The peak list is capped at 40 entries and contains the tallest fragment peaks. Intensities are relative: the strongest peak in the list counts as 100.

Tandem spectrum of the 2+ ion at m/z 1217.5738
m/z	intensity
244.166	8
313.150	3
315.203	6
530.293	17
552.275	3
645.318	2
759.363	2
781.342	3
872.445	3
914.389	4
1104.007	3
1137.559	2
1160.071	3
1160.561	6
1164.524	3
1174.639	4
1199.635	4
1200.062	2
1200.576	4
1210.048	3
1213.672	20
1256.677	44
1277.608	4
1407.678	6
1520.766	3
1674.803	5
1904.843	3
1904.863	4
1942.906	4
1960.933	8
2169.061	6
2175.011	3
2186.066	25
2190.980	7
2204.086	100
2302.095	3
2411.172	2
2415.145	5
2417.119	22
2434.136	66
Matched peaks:
- 244.166: y2
- 315.203: y3
- 530.293: y5
- 645.318: y6
- 759.363: y7
- 872.445: y8
- 1199.635: y11
- 1407.678: y13
- 1520.766: y14
- 2204.086: y21
- 1160.071: y22(2+)
- 914.389: b9
- 1904.863: b18
- 2190.980: b21
- 2186.066: y21-H2O
- 2302.095: y22-NH3
- 2434.136: prec
- 313.150: internal PSQ
Suggested sequence: DDPSQSANVLGEAQKLNDSQAPK + a sodium ion in place of a proton (+21.982 Da) (site open) [90%]
Protein: Immunoglobulin G-binding protein A (spa, P38507)
Position in protein: 70-92

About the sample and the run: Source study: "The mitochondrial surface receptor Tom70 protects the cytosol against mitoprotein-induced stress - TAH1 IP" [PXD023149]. Material from Saccharomyces cerevisiae was analysed. The sample: material: cell lysate; extract: GFP-Trap immunoprecipitate. enzyme=trypsin. Instrument | Q Exactive HF. Multiply charged fragments may be listed at their singly charged m/z, since the data were charge-deconvoluted.